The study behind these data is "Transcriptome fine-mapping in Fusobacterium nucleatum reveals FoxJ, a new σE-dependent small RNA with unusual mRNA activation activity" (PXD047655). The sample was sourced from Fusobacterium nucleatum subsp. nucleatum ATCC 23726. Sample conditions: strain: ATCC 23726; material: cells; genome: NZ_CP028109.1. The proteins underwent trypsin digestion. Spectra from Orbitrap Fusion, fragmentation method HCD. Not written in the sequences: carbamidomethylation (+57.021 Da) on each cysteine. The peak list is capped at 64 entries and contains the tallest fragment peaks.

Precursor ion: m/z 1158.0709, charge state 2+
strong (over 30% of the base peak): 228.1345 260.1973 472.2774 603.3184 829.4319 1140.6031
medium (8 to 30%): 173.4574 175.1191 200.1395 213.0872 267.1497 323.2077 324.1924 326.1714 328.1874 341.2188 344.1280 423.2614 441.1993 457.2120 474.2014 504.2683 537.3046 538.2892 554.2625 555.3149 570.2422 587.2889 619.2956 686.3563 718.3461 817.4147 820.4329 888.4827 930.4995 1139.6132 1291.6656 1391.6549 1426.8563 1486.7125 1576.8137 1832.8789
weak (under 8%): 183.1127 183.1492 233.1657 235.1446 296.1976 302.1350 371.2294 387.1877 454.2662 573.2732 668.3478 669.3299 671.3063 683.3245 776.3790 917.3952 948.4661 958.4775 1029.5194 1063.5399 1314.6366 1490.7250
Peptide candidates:
#1 KYFN[Deamidated]GTIVSSSTAEPIDDEIK | 0.85
Calculated monoisotopic mass: 2314.1216 Da
Bonds covered: 9 of 20
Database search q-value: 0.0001
Source protein: Methionine--tRNA ligase (metG, D5REW4)
Location: 367-387
Taxon: Fusobacterium nucleatum
Order taken from the database: K1-N4, G5-I7, S9-T12, P15-I16, D18-E19, I20-K21
Annotated peaks: y2 260.20; y7 829.43; y13 1391.65; b4 554.26; b14 1486.71; y4 504.27; y5 619.30; y14 1490.73; y8 958.48; y3-H2O 371.23; y9 1029.52